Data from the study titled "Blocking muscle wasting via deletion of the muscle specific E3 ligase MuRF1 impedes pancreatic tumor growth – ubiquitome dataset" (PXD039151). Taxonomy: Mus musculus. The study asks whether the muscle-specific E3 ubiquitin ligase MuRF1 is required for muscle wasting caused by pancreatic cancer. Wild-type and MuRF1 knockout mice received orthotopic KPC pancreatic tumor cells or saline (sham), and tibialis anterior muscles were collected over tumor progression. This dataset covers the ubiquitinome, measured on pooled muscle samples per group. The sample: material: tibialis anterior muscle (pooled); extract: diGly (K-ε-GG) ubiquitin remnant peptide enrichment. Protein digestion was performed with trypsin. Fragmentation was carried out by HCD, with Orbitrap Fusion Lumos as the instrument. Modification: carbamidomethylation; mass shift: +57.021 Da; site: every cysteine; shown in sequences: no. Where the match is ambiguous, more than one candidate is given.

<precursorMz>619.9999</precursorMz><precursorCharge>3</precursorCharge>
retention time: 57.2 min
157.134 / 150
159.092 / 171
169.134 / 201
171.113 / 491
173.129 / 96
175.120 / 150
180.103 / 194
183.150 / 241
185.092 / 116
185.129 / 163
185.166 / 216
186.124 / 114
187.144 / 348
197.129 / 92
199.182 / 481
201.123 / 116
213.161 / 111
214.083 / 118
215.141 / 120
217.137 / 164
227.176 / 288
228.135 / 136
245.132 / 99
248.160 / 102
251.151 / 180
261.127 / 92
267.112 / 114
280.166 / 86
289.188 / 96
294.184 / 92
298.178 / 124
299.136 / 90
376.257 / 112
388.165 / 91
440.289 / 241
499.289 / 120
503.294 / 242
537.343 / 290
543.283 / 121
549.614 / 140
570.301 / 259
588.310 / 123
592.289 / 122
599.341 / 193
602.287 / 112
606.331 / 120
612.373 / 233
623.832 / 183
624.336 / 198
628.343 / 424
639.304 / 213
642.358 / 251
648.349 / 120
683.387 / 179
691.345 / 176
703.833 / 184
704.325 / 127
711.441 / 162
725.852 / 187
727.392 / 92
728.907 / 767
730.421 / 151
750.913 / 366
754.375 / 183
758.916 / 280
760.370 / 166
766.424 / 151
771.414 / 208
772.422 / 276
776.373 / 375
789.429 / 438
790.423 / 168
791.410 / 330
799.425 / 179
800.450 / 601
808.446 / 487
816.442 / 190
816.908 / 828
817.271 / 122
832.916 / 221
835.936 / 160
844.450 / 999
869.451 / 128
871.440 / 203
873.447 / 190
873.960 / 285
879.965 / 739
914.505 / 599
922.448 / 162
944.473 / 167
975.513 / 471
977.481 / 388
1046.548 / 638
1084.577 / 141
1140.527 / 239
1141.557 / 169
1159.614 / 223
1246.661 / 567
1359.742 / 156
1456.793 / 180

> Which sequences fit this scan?
VAGSSPISIAWFHEKTK (confidence 99%)

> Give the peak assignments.
248.160 y2; 376.257 y3; 642.358 y5; 789.429 y6; 975.513 y7; 1046.548 y8; 1159.614 y9; 1246.661 y10; 623.832 y10²⁺; 1359.742 y11; 1456.793 y12; 728.907 y12²⁺; 772.422 y13²⁺; 844.450 y15²⁺; 879.965 y16²⁺; 171.113 b2; 228.135 b3; 624.336 y5-H2O; 771.414 y6-H2O; 835.936 y15-NH3²⁺; 871.440 y16-NH3²⁺; 280.166 int(SPI-H2O); 298.178 int(SPI); 159.092 imm(W)